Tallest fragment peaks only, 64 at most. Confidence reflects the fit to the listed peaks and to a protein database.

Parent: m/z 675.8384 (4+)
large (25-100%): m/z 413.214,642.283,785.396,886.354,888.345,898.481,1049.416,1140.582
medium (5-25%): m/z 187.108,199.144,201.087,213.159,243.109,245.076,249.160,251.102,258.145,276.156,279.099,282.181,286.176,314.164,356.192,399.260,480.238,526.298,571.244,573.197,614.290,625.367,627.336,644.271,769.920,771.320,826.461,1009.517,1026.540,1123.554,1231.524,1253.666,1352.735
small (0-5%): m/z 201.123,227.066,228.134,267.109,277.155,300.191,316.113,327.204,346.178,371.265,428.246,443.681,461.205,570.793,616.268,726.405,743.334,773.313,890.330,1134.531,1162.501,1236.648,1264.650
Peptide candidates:
* [Delta:H(2)C(2)]-RMPC[Carbamidomethyl]AEDYLSVVLNQLC[Carbamidomethyl]VLHEK - 0.80
* anything else - 0.20
Observed mass: 2699.324 Da
Marked peaks: 886.354 b7, 1049.416 b8, 1140.582 y9, 785.396 y6, 413.214 y3, 898.481 y7, 642.283 b5, 1253.666 y10, 286.176 int SVV, 187.108 int SV, 571.244 b4, 526.298 y4, 314.164 b2, 769.920 y13^2, 1026.540 y8, 771.320 b6, 251.102 int DY-CO, 627.336 y10^2, 1352.735 y11, 276.156 y2, 625.367 y5, 282.181 int LSV-H2O, 1231.524 b10-H2O, 573.197 int PC[Carbamidomethyl]AED, 201.087 int AE, 614.290 a5, 1123.554 y9-NH3, 258.145 y2-H2O, 245.076 int ED, 243.109 int NQ, 356.192 int LNQ, 399.260 int LSVV, 826.461 y14^2, 279.099 int DY, 249.160 int YL-CO, 1009.517 y8-NH3, 199.144 int VV, 213.159 int VL, 443.681 b7^2, 570.793 y9^2, 316.113 int AED, 726.405 y12^2, 1162.501 b9, 1236.648 y10-NH3, 227.066 int ED-H2O, 300.191 int LSV, 267.109 int HE, 228.134 int LN, 616.268 b10-H2O^2, 201.123 int LS, 327.204 int VLN, 743.334 a6, 277.155 int YL

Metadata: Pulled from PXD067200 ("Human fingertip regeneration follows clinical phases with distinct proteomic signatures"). The sample analysed here came from Homo sapiens. The sample: material: wound fluid; clinical group: fingertip amputation wound; treatment: silicone finger cap. Digest: trypsin. Which instrument? Q Exactive HF.